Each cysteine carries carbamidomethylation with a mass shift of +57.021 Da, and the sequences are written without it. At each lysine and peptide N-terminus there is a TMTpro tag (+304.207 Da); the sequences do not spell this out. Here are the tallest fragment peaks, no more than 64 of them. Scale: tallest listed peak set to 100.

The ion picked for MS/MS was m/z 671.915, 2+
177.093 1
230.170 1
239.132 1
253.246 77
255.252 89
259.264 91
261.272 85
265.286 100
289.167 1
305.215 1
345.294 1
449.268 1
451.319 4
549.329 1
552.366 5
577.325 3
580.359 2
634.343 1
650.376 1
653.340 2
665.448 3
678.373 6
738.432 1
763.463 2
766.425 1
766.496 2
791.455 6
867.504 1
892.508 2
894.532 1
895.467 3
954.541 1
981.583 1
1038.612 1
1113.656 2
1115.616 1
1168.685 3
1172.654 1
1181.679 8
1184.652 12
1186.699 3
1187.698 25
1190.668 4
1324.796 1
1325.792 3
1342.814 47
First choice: GSQTITK
Assignment confidence: probable, 90%
Molecular formula: C46[13C]14H105N11[15N]4O18 | Monoisotopic mass: 1341.8113 Da | Explained intensity: 14% | Cleavages seen: 6 of 6 | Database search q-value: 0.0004 | Protein match: Integrin beta (Itgb1, G3HZ55) | Position in protein: 85-91 | Order taken from the database: none
Peaks accounted for: 1342.814 is prec, 678.373 is b4, 791.455 is b5, 552.366 is y2, 451.319 is y1, 577.325 is b3, 665.448 is y3, 892.508 is b6, 766.496 is y4, 763.463 is a5, 650.376 is a4, 305.215 is whole tag, 549.329 is a3, 449.268 is b2, 981.583 is y6

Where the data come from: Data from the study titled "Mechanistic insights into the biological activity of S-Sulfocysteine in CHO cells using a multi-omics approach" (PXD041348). In terms of species, the sample is from Cricetulus griseus. Recorded for this sample: run type: fraction series; strain: CHO-K1 GS; material: cells; extract: tryptic peptides, high pH reversed-phase fraction; fraction: fraction 3. The peptides result from digestion with trypsin. Which instrument? timsTOF Pro.